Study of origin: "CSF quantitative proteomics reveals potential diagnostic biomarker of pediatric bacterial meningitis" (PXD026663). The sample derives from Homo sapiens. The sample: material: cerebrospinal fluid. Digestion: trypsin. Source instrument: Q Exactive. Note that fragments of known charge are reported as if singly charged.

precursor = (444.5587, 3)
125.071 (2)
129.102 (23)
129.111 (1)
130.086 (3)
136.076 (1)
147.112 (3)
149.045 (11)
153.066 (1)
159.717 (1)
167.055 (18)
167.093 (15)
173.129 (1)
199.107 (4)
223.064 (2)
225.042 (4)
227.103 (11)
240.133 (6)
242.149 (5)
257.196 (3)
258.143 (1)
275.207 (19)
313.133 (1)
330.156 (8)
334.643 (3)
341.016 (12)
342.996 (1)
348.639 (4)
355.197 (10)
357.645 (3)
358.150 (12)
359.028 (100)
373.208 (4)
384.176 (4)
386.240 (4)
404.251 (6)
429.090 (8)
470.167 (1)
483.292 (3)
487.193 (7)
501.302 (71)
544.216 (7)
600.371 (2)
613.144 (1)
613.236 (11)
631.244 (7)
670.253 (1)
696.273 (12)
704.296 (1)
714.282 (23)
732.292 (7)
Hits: {"[Carbamidomethyl]-HYEGSTVPEKK": "55%", "H[Carbamidomethyl]YEGSTVPEKK": "15%", "another sequence or form": "30%"}
Localization is not certain.
Measured neutral mass: 1330.654 Da
Assigned peaks for the leading candidate: 129.10 = y1-H2O, 130.09 = y1-NH3, 136.08 = imm Y, 147.11 = y1, 167.09 = a1, 199.11 = internal PE-CO, 227.10 = internal PE, 240.13 = internal EK-H2O, 242.15 = y4-H2O^2+, 257.20 = y2-H2O, 258.14 = internal EK, 275.21 = y2, 330.16 = a2, 355.20 = internal PEK, 357.65 = b6-H2O^2+, 358.15 = b2, 386.24 = y3-H2O, 404.25 = y3, 483.29 = y4-H2O, 487.19 = b3, 501.30 = y4, 544.22 = b4, 600.37 = y5, 613.24 = b5-H2O, 631.24 = b5, 704.30 = a6, 714.28 = b6-H2O, 732.29 = b6